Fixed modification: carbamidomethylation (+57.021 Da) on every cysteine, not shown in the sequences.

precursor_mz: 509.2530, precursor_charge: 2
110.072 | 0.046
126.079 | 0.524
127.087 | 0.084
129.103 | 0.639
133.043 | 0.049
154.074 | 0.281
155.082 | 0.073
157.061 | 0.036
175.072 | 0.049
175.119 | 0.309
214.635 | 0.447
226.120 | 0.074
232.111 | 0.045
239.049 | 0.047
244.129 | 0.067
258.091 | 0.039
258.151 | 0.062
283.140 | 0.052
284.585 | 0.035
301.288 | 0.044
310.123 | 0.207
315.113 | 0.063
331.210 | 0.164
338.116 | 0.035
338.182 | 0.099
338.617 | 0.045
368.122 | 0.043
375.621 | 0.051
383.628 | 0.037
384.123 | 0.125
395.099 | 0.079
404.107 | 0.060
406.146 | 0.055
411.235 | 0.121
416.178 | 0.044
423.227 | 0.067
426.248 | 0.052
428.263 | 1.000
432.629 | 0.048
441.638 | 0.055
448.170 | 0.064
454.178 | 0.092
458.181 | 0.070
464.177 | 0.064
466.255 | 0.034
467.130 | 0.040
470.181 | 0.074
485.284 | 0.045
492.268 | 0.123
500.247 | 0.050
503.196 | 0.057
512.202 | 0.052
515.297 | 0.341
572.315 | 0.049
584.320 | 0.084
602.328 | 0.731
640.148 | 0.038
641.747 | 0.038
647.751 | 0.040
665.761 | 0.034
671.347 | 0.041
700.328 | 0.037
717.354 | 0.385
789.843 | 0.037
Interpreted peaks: 127.087 -> internal PG-CO, 155.082 -> internal PG, 157.061 -> internal SS-H2O, 175.072 -> internal SS, 175.119 -> y1, 244.129 -> internal DK, 258.151 -> y5^2, 283.140 -> b3-H2O, 331.210 -> y3, 411.235 -> y4-NH3, 416.178 -> b4, 423.227 -> y8^2, 428.263 -> y4, 500.247 -> precursor-H2O^2, 515.297 -> y5, 584.320 -> y6-H2O, 602.328 -> y6, 700.328 -> y7-NH3, 717.354 -> y7
Shortlist:
#1 GDKDSSPGVR (0.99)
Formula: C40H68N14O17
Error: +2.7 ppm
Intensity explained: 47%
Cleavages seen: 7 of 9
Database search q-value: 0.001

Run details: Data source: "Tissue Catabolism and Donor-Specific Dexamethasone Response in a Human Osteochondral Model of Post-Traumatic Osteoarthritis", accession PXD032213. Source species: Homo sapiens. Experimental condition: material: articular cartilage; clinical group: normal (Collins grade 0-1); treatment: no treatment; time: 21 days culture; medium: low-glucose phenol red-free DMEM. The protein sample was treated with trypsin for digestion. These are HCD spectra acquired on Q Exactive HF-X.